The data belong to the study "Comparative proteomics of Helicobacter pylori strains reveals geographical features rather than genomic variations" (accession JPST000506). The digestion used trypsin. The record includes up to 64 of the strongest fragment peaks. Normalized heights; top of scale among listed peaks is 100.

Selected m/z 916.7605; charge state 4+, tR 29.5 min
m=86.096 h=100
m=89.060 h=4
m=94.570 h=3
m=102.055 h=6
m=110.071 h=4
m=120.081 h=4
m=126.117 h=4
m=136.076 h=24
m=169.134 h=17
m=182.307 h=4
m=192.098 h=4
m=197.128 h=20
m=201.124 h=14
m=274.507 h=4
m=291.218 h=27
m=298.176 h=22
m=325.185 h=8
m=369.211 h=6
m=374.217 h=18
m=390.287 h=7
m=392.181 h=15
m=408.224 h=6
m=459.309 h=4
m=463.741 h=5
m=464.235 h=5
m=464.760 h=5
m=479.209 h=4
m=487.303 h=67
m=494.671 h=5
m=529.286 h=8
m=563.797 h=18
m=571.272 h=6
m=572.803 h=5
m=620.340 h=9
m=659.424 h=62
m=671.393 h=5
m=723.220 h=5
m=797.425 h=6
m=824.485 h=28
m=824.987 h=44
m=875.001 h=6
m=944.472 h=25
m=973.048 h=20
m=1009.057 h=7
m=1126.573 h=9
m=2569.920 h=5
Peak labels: 86.096 imm(L/I), 487.303 b3, 659.424 y5, 824.987 y15++ isotope, 824.485 y15++, 291.218 y1, 944.472 b8, 136.076 imm(Y), 298.176 internal LPS, 973.048 y18++, 197.128 internal PV, 374.217 b2, 169.134 internal PV-CO, 392.181 internal LYD, 201.124 internal LS, 1126.573 b10-H2O, 390.287 y2, 571.272 internal PSGSEL, 102.055 imm(E), 797.425 b7-H2O, 875.001 y16++, 671.393 b5, 459.309 a3, 110.071 imm(H)
Candidate peptides:
1. [iTRAQ4plex]-TQLPSGSELSLYDIAPVTPGVAVDLSHIPTAVK[iTRAQ4plex] (fairly high)
Elemental formula: C160[13C]6H271N39[15N]2O51
Calculated monoisotopic mass: 3663.0015 Da
Precursor error: +3.1 ppm
Cleavages seen: 10 of 32